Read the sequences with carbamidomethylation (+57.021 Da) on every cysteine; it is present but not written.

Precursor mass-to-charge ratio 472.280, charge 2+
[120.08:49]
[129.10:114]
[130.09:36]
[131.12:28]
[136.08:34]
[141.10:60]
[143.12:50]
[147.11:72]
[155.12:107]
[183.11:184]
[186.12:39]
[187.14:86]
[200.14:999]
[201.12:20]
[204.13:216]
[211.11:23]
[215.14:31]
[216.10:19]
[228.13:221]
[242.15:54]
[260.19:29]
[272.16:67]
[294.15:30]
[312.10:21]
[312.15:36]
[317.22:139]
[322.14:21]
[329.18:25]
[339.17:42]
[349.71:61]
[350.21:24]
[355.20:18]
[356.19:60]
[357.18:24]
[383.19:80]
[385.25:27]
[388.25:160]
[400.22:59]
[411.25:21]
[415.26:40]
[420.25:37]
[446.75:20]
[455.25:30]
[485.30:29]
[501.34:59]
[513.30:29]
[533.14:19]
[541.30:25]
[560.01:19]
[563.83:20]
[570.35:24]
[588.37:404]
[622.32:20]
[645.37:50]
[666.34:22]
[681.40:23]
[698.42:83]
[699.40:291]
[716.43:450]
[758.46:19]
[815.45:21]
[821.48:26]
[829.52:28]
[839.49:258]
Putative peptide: NLQSLALGK [99%]
Formula: C41H74N12O13
Monoisotopic mass: 942.5498 Da
Bonds covered: 8 of 8
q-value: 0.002
Protein: Cullin-3 (cul-3, Q17391)
Position in protein: 639-647
Interpreted peaks: 147.11 = y_1 | 204.13 = y_2 | 317.22 = y_3 | 388.25 = y_4 | 501.34 = y_5 | 588.37 = y_6 | 716.43 = y_7 | 829.52 = y_8 | 415.26 = y_8++ | 228.13 = b_2 | 356.19 = b_3 | 129.10 = y_1-H2O | 130.09 = y_1-NH3 | 186.12 = y_2-H2O | 570.35 = y_6-H2O | 698.42 = y_7-H2O | 699.40 = y_7-NH3 | 349.71 = y_7-H2O++ | 350.21 = y_7-NH3++ | 211.11 = b_2-NH3 | 339.17 = b_3-NH3 | 200.14 = a_2 | 216.10 = internal QS | 242.15 = internal LQ | 272.16 = internal SLA | 329.18 = internal LQS | 400.22 = internal QSLA

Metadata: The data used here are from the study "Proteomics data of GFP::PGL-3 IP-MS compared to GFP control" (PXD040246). Source species: Caenorhabditis elegans. Sample conditions: material: embryos; treatment: heat stress (26 °C); extract: GFP-Trap immunoprecipitation. enzyme=trypsin. The fragmentation method was HCD, and the measurements were made on Orbitrap Exploris 480.